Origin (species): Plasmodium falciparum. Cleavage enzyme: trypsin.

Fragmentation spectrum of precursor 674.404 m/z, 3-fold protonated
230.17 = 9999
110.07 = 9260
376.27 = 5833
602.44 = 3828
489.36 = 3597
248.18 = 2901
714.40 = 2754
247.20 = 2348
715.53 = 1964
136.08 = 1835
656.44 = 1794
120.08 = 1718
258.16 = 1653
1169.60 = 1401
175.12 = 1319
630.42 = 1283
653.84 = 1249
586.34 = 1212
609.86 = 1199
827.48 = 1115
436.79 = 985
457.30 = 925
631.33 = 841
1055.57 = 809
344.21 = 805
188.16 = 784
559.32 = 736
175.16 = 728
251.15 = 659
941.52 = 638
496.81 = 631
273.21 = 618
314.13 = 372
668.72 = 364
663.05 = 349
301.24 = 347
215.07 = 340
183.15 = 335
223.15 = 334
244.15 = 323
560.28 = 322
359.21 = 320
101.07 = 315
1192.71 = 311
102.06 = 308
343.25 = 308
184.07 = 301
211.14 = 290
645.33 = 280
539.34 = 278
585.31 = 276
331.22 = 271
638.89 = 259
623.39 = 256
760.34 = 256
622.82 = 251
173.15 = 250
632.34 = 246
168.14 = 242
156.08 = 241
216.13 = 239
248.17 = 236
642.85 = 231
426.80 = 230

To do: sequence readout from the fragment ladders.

From precursor m/z 674.404 and charge 3+, the neutral mass comes to 2020.190 Da.

We read the y series from the C-terminus, starting from water plus a proton (19.018):
y1 376.27: +357.25 = K(+229.16)
y2 489.36: +113.09 = L/I
y3 602.44: +113.08 = L/I
y4 715.53: +113.09 = L/I
From the last y ion to the whole peptide (MH+): 1305.67 = residues not identified by this step

b ladder, starting at 1.007 for a proton, read from the N-terminus:
b1 344.21: +343.20 = N with the terminal +229.16
b2 457.30: +113.09 = L/I
b3 586.34: +129.04 = E
b4 714.40: +128.06 = Q
b5 827.48: +113.08 = L/I
b6 941.52: +114.04 = N
b7 1055.57: +114.05 = N
b8 1169.60: +114.03 = N

b 1169.60 plus y 715.53 differs from the neutral mass plus two protons by 137.07 = H

Peptide match (+229.16)-NIEQINNNHLIIK(+229.16); calc. mass 2020.184 Da. Caveat: nothing in these steps tells L from I.

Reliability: 99%
Assignments:
  376.27 y1
  489.36 y2
  602.44 y3
  715.53 y4
  426.80 y5++
  344.21 b1
  457.30 b2
  586.34 b3
  714.40 b4
  827.48 b5
  941.52 b6
  1055.57 b7
  1169.60 b8
  653.84 b9++
  645.33 b9-NH3++
  668.72 precursor-NH3+++
  223.15 int HL-CO
  251.15 int HL
  101.07 immonium Q
  102.06 immonium E
  110.07 immonium H
  230.17 whole tag